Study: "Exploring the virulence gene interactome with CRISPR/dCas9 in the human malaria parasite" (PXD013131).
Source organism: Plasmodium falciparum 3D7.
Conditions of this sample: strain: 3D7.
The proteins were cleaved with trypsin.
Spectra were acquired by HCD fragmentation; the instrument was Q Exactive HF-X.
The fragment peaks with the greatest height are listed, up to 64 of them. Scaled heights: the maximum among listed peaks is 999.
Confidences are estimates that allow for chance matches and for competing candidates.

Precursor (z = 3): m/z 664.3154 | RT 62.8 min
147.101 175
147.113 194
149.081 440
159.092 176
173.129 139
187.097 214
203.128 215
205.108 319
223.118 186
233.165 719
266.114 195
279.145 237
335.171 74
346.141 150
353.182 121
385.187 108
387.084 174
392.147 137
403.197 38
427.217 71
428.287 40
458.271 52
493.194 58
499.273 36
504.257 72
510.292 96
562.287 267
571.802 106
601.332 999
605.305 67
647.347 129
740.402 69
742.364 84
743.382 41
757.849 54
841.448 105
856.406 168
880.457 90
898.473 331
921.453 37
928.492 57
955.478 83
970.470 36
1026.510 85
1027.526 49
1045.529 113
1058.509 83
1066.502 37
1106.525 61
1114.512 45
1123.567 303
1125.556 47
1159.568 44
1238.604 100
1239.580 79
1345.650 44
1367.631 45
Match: FLDTFEDPAVNHTNWGK
Confidence: secure, 99%
Formula: C91H127N23O28
Calculated mass: 1989.9221 Da
Precursor error: +1.1 ppm
Bonds covered: 11 of 16
Stretches of unproven order: F1-T4, N14-G16
Matched peaks: y1 at 147.113 | y4 at 504.257 | y5 at 605.305 | y6 at 742.364 | y7 at 856.406 | y8 at 955.478 | y9 at 1026.510 | y10 at 1123.567 | y10 2+ at 562.287 | y11 at 1238.604 | y12 at 1367.631 | y13 2+ at 757.849 | y3-NH3 2+ at 187.097 | a2 at 233.165 | internal FED at 392.147 | internal DTFE at 493.194 | W immonium at 159.092